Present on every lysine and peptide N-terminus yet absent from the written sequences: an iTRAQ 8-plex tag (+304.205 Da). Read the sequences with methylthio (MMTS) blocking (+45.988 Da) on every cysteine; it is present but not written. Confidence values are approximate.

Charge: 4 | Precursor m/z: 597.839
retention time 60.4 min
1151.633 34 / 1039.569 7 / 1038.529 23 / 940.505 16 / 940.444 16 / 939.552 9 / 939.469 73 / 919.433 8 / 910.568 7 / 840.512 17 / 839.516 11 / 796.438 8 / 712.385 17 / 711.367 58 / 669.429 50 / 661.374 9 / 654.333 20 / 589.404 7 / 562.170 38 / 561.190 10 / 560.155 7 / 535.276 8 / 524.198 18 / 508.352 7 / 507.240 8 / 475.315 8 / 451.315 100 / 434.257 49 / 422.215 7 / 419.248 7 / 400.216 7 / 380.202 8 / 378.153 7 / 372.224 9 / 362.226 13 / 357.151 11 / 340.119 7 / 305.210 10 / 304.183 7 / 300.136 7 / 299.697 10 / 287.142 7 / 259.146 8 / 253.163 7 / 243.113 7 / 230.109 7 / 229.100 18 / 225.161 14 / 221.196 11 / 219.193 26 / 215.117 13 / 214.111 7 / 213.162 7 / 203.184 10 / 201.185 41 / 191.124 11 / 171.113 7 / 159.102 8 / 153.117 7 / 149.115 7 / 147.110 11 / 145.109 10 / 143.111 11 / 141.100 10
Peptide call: EYGGLDVLVNNAGIAFK (prob. 0.99)
Modified residues: only the fixed ones
Monoisotopic mass: 2387.3310 Da
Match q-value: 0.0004
Taxon: Homo sapiens
Neutral mass: 2387.327 Da
Fragment assignments: 171.113 = int GL, 213.162 = int VL, 299.697 = y(2)++, 305.210 = whole tag, 357.151 = int NNAG, 434.257 = b(1), 451.315 = y(1), 654.333 = b(3), 669.429 = y(3), 711.367 = b(4), 839.516 = y(5), 910.568 = y(6), 939.469 = b(6), 1038.529 = b(7), 1151.633 = b(8)

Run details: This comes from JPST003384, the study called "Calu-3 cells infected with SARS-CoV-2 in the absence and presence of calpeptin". The biological material was derived from Homo sapiens. Experimental condition: strain: Calu-3; material: cells. Cleaved with trypsin. The instrument in this experiment was TripleTOF 5600.